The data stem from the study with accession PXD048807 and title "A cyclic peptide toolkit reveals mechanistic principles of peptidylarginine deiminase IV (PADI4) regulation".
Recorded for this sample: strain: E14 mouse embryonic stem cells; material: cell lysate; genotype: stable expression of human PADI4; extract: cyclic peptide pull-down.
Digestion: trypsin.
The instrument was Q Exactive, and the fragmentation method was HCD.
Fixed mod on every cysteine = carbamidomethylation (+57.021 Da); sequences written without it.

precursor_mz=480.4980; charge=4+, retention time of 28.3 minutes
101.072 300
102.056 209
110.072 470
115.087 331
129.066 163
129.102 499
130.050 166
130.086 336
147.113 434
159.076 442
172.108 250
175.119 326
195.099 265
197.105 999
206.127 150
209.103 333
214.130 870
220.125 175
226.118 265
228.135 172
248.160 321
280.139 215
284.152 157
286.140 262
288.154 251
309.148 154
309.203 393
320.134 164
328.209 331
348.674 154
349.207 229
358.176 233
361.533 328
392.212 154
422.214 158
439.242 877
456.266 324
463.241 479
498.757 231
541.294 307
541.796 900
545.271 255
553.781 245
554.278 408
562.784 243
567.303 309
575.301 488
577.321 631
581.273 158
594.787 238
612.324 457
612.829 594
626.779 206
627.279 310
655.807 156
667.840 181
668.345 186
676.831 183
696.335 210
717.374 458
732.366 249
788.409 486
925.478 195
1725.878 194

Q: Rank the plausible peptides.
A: GRPQQEVQAHAAAPETTK
Estimated probability: 0.99

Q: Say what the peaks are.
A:
101.072 imm. Q
102.056 imm. E
110.072 imm. H
129.102 y1-H2O
130.086 y1-NH3
147.113 y1
197.105 b2-NH3
209.103 int. AH
214.130 b2
220.125 b4^2+
226.118 int. PQ
228.135 int. VQ
248.160 y2
280.139 int. AHA
284.152 b5^2+
288.154 y5^2+
348.674 b6^2+
349.207 y3
422.214 b4-NH3
439.242 b4
463.241 y9^2+
498.757 y10^2+
553.781 y11-H2O^2+
554.278 y11-NH3^2+
562.784 y11^2+
567.303 b5
575.301 y5
612.324 y12^2+
612.829 y12^2+ iso1
667.840 y13-H2O^2+
668.345 a6
676.831 y13^2+
696.335 b6
717.374 y7
732.366 y14-NH3^2+
788.409 y8
925.478 y9

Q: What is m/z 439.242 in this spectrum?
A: The peak at m/z 439.242 comes from b4, that is, the first 4 residues (GRPQ), charge 1+.

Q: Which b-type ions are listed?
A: b2, b4, b5 and b6.